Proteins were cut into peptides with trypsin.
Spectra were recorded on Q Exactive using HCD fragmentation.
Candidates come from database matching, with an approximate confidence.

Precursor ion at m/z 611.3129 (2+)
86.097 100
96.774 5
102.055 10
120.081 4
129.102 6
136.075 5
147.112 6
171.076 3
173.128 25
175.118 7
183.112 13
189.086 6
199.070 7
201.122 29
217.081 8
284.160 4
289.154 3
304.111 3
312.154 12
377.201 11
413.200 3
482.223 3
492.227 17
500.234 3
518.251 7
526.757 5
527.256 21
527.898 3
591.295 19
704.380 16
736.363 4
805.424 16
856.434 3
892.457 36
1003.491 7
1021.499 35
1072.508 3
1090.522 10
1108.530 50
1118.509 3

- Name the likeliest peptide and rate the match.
  * ISESTLVDTEK [99%]

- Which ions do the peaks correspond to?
  immonium L/I 86.10 | immonium E 102.06 | y1-H2O 129.10 | y1 147.11 | int(ST-H2O) 171.08 | a2 173.13 | b2-H2O 183.11 | int(ST) 189.09 | int(SE-H2O) 199.07 | b2 201.12 | int(SE) 217.08 | int(SES) 304.11 | b3-H2O 312.15 | y3 377.20 | y4 492.23 | b5-H2O 500.23 | y5 591.30 | y6 704.38 | y7 805.42 | y8 892.46 | y9-H2O 1003.49 | y9 1021.50 | y10-H2O 1090.52 | y10 1108.53

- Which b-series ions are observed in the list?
  b2.

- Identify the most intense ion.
  The signal at m/z 86.097 is annotated immonium L/I: the immonium ion of leucine or isoleucine.

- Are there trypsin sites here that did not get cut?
  No site was missed.

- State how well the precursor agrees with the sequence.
  Referenced to the computed m/z of 611.3141, the error is -1.9 ppm.